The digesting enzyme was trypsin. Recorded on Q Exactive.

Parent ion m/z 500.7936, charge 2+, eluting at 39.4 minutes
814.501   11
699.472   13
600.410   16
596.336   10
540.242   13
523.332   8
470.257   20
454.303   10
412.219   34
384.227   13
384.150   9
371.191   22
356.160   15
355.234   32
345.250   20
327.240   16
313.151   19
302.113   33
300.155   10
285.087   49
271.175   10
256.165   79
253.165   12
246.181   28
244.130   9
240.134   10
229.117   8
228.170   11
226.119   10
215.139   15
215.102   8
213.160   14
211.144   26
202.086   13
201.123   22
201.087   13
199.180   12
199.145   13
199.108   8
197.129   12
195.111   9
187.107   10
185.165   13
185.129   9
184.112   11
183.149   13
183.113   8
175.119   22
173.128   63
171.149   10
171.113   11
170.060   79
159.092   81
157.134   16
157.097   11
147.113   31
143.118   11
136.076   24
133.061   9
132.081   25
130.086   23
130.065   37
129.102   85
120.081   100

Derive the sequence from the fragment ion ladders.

Given a precursor m/z of 500.7936 and a charge of 2+, the neutral mass equals 999.573 Da.

We read the y series from the C-terminus, starting from water plus a proton (19.018):
y1 147.113: +128.095 = K
y2 246.181: +99.068 = V
y3 345.250: +99.069 = V
y(n) 600.410: +255.160 = possibly R + V (order not shown)
y(n) 699.472: +99.062 = V
y(n) 814.501: +115.029 = D
MH+ exceeds the last y ion by 186.08, corresponding to W

That gives WDV[255.160 Da]VVK; these steps do not settle the rest.

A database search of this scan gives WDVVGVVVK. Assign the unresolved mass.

255.160 = VGV (calculated 255.158)
Its calculated mass is 999.575 Da, and the precursor gives 999.573.

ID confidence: 0.99
Assignments:
147.113: y1
246.181: y2
345.250: y3
600.410: y6
699.472: y7
814.501: y8
302.113: b2
129.102: y1-H2O
130.086: y1-NH3
228.170: y2-H2O
327.240: y3-H2O
159.092: imm. W